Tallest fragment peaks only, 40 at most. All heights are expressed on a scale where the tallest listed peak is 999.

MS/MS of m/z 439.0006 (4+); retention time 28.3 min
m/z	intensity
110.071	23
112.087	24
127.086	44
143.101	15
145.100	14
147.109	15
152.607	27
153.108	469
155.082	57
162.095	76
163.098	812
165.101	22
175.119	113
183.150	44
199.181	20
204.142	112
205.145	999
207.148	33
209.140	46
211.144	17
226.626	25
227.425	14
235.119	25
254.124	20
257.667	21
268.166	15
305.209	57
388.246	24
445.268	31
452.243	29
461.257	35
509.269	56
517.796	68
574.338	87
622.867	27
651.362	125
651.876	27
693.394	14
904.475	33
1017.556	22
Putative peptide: [iTRAQ8plex]-M[Oxidation]GPLINRPHLER - confident
Modified residues: an iTRAQ 8-plex tag on the N-terminus and oxidation on M1
Theoretical neutral mass: 1751.9772 Da
Mass error: -2.2 ppm
Explained intensity: 18%
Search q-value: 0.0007
Organism: Capra hircus
Annotation: 110.071 [imm(H)], 112.087 [imm(R-NH3)], 175.119 [y1], 445.268 [b2-CH4SO], 452.243 [b1], 461.257 [y7²⁺], 509.269 [b2], 517.796 [y8²⁺], 574.338 [y9²⁺], 622.867 [y10²⁺], 651.362 [y5], 904.475 [y7-NH3], 1017.556 [y8-NH3]

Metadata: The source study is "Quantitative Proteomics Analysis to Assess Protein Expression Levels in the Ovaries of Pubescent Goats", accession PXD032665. In terms of species, the sample is from Capra hircus. Experimental condition: strain: Anhui white goat; material: ovary; itraq mix: prepubertal and pubertal ovaries. Proteins were proteolysed with trypsin. The measurements were made on Q Exactive HF.